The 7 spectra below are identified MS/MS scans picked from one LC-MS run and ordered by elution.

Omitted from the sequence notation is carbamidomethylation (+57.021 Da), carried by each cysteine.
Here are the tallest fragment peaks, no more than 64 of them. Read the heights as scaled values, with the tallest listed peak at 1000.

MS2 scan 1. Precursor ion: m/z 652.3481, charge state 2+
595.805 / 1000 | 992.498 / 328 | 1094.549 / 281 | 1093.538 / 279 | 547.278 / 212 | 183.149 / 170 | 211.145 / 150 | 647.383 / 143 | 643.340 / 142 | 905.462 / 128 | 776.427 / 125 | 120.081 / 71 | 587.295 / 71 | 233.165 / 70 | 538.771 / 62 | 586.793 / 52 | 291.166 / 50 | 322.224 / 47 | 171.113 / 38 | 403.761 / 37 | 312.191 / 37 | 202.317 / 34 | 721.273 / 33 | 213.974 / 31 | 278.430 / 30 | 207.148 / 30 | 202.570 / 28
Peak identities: {"291.166": "y3 +GSK", "647.383": "y6 +SRL", "776.427": "y7 +E", "905.462": "y8 +E", "992.498": "y9 +S", "1093.538": "y10 +T", "547.278": "y10^2", "595.805": "y11^2 +P", "211.145": "b2 +LP", "312.191": "b3 +T", "586.793": "y11-18^2", "587.295": "y11-17^2", "183.149": "a2", "643.340": "prec-18^2", "171.113": "int LG", "1094.549": "y10 13C"}
Best hit: LPTSEESRLGSK
How sure: 0.99
Competing matches: none close
Elemental formula: C54H94N16O21
Monoisotopic mass: 1302.6779 Da
Explained intensity: 87%

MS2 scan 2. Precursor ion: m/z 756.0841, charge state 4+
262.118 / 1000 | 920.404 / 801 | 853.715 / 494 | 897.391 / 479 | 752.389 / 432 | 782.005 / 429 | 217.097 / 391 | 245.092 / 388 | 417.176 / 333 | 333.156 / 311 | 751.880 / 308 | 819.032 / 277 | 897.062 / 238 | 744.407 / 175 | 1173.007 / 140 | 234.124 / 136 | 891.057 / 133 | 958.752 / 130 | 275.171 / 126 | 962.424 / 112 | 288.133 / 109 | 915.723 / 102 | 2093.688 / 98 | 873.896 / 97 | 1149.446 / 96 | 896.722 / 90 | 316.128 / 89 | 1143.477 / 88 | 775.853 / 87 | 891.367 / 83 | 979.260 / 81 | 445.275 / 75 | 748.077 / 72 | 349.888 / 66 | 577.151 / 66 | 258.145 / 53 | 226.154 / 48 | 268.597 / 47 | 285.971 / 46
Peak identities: {"275.171": "y2 +QK", "445.275": "y4 +GL", "744.407": "y7 +PAM", "751.880": "y14^2", "782.005": "y21^3", "853.715": "y23^3 +SQ", "896.722": "y24^3 +E", "920.404": "y25^3 +A", "262.118": "b2 +FN", "333.156": "b3 +A", "958.752": "b26^3", "258.145": "y2-17", "245.092": "b2-17", "316.128": "b3-17", "234.124": "a2", "897.062": "y24^3 13C", "897.391": "y24^3 13C2"}
Best hit: FNAESQGCNHEEDAGVRCNTPAMGLQK isolated at M+1
How sure: 0.85
Competing matches: something else (confidence 0.15)
Elemental formula: C121H190N40O45S3
Monoisotopic mass: 3019.2971 Da
Explained intensity: 64%

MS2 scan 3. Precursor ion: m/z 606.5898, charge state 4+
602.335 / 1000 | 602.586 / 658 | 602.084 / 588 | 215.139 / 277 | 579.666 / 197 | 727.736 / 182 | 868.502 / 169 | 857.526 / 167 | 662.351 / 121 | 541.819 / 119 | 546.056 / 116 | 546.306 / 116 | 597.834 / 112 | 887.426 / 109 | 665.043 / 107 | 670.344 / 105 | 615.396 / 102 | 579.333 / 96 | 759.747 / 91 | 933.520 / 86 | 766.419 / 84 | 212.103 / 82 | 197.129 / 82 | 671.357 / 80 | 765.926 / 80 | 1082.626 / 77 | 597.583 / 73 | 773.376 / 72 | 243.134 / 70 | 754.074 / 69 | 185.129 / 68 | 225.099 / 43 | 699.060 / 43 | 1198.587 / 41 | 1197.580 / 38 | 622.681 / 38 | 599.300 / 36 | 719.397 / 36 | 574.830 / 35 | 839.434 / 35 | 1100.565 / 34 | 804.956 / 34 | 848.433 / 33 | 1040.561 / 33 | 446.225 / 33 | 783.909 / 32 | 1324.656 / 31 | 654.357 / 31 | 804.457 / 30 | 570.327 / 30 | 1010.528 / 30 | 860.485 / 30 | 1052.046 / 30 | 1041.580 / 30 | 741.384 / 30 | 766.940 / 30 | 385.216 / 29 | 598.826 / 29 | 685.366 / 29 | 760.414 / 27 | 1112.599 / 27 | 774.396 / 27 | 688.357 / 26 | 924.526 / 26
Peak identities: {"615.396": "y6", "857.526": "y8 +EL", "1082.626": "y10 +PQ", "541.819": "y10^2", "868.502": "y16^2", "579.333": "y16^3", "665.043": "y18^3 +KE", "727.736": "y20^3 +ST", "546.056": "y20^4", "243.134": "b2 +EL", "688.357": "b6", "671.357": "b12^2", "783.909": "b14^2 +PQ", "848.433": "b15^2 +E", "759.747": "b21^3", "670.344": "b6-18", "597.834": "b11-18^2", "1324.656": "b12-17", "662.351": "b12-18^2", "839.434": "b15-18^2", "215.139": "a2", "602.084": "prec-18^4", "602.335": "prec-17^4", "185.129": "int LA", "446.225": "int STKE", "654.357": "int PGRTLE", "546.306": "y20^4 13C", "579.666": "y16^3 13C", "602.586": "prec-17^4 13C"}
Best hit: ELSTKEPGRTLEPQELARIAGK
How sure: 0.90
Competing matches: none close
Elemental formula: C104H179N31O35
Monoisotopic mass: 2422.3180 Da
Explained intensity: 75%

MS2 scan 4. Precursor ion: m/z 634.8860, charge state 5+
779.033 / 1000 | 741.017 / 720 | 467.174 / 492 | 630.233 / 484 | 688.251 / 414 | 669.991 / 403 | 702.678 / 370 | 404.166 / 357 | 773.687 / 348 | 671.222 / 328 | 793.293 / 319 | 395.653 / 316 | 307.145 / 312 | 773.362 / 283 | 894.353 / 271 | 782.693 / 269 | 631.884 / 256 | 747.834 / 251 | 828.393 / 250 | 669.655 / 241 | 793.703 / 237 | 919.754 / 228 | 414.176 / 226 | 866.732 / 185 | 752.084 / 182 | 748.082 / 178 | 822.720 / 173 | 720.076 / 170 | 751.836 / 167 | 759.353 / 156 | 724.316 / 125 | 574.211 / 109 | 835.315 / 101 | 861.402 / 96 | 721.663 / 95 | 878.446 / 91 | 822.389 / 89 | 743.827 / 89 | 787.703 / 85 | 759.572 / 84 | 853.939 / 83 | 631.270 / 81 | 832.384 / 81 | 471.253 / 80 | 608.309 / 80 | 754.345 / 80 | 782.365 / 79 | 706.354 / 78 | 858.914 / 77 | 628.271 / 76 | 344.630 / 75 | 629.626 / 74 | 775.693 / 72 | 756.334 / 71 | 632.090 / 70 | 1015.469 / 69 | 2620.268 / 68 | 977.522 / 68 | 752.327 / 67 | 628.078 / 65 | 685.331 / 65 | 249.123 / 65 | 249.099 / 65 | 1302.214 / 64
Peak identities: {"307.145": "y2 +CK", "467.174": "y3 +C", "630.233": "y4 +Y", "793.293": "y5 +Y", "894.353": "y6 +T", "669.655": "y15^3", "702.678": "y16^3 +V", "741.017": "y17^3 +D", "779.033": "y18^3 +N", "414.176": "b3 +FEH", "574.211": "b4 +C", "688.251": "b5 +N", "344.630": "b5^2", "835.315": "b6 +F", "721.663": "b17^3", "759.353": "b18^3 +L", "671.222": "b5-17", "752.327": "b12-18^2", "249.123": "a2", "631.270": "prec-17^5", "669.991": "y15^3 13C"}
Best hit: FEHCNFNDVTTRLRENELTYYCCK isolated at M+1
How sure: 0.85
Competing matches: something else (confidence 0.15)
Elemental formula: C135H201N39O44S3
Monoisotopic mass: 3168.3852 Da
Explained intensity: 51%

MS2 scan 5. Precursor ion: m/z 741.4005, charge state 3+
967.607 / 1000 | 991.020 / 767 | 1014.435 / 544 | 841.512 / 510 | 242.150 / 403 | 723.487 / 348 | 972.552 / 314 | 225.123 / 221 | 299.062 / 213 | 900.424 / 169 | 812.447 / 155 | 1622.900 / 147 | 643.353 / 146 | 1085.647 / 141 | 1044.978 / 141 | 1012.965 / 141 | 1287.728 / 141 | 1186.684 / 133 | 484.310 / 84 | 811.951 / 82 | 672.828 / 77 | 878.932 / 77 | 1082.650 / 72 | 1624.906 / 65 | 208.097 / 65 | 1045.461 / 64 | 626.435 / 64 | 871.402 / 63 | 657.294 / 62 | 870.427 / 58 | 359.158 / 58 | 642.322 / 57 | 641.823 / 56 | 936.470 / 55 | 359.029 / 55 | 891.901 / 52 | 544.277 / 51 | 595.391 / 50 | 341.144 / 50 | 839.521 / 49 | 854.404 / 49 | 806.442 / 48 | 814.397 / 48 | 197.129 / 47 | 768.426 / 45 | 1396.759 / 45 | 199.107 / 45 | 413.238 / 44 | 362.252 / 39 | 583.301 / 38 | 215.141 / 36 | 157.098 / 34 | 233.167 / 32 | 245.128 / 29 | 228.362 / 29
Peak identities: {"626.435": "y5", "723.487": "y6 +P", "362.252": "y6^2", "967.607": "y8 +PF", "484.310": "y8^2", "1082.650": "y9 +D", "1622.900": "y14", "811.951": "y14^2", "991.020": "y18^2", "242.150": "b2 +LQ", "225.123": "b2-17", "245.128": "int PF", "341.144": "int PEN", "359.158": "int PSSS", "812.447": "y14^2 13C"}
Best hit: LQPSSSPENSLDPFPPRILK
How sure: 0.90
Competing matches: none close
Elemental formula: C100H160N26O31
Monoisotopic mass: 2221.1743 Da
Explained intensity: 46%

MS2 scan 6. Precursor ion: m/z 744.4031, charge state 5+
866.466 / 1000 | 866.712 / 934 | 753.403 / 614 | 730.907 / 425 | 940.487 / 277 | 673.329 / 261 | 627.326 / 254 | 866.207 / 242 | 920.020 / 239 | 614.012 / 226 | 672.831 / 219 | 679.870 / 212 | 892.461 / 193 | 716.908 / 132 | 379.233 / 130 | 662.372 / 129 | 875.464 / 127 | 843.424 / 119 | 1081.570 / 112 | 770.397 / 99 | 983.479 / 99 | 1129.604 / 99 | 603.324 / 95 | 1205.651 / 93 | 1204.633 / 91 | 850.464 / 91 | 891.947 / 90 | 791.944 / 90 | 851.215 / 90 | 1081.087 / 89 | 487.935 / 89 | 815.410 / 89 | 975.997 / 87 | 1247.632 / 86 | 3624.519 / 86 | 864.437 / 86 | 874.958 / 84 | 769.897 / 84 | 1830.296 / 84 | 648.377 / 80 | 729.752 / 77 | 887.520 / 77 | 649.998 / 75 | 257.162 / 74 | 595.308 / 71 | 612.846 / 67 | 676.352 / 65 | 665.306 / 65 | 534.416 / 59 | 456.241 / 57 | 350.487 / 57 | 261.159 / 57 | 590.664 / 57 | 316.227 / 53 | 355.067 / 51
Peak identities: {"456.241": "y4", "679.870": "y11^2", "843.424": "y14^2 +PTE", "891.947": "y15^2 +P", "940.487": "y16^2 +P", "627.326": "y16^3", "975.997": "y17^2 +A", "1081.087": "y19^2 +PI", "1129.604": "y20^2 +P", "753.403": "y20^3", "257.162": "b3 +AGK", "261.159": "b8^3", "612.846": "b12^2", "662.372": "b13^2 +V", "730.907": "b14^2 +H", "920.020": "b18^2", "379.233": "int PPIA"}
Best hit: AGKPVTRASLENVHPPIAPPPTEIPERFIM[Oxidation]PPDK
How sure: 0.90
Competing matches: none close
Elemental formula: C168H269N45O48S
Monoisotopic mass: 3716.9712 Da
Explained intensity: 35%

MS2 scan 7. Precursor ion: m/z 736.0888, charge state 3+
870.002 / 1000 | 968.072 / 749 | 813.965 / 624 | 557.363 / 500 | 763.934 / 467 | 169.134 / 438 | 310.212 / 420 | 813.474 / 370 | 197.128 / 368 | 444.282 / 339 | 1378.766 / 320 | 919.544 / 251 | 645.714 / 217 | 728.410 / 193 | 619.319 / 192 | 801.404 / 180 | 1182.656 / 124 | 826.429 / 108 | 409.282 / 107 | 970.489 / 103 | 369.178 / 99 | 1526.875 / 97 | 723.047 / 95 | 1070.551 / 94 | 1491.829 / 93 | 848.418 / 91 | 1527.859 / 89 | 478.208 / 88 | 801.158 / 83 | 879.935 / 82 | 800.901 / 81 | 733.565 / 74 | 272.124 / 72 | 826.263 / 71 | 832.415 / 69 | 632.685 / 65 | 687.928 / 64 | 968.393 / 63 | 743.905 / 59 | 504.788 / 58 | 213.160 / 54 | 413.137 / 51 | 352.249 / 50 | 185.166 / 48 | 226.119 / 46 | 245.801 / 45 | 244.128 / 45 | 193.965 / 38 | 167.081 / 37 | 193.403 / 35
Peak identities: {"444.282": "y4", "557.363": "y5 +I", "728.410": "y14^2", "1526.875": "y15 +A", "763.934": "y15^2", "813.474": "y16^2 +V", "870.002": "y17^2 +L", "919.544": "y18^2 +V", "968.072": "y19^2 +P", "645.714": "y19^3", "272.124": "b2 +[Carbamyl]-DI", "369.178": "b3 +P", "244.128": "a2", "169.134": "int PV-28", "185.166": "int VL-28", "197.128": "int PV", "213.160": "int VL", "310.212": "int IPV", "409.282": "int PVLV"}
Best hit: [Carbamyl]-DIPVLVATDVAARGLDIPSIK
How sure: 0.90
Competing matches: none close
Elemental formula: C98H168N26O31
Monoisotopic mass: 2205.2369 Da
Explained intensity: 64%

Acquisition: Taxonomy: Homo sapiens. Conditions of this sample: strain: U2OS; extract: His10-SUMO-2 conjugate purification (denaturing). Digestion of the proteins employed trypsin. The peptide ions were fragmented by HCD.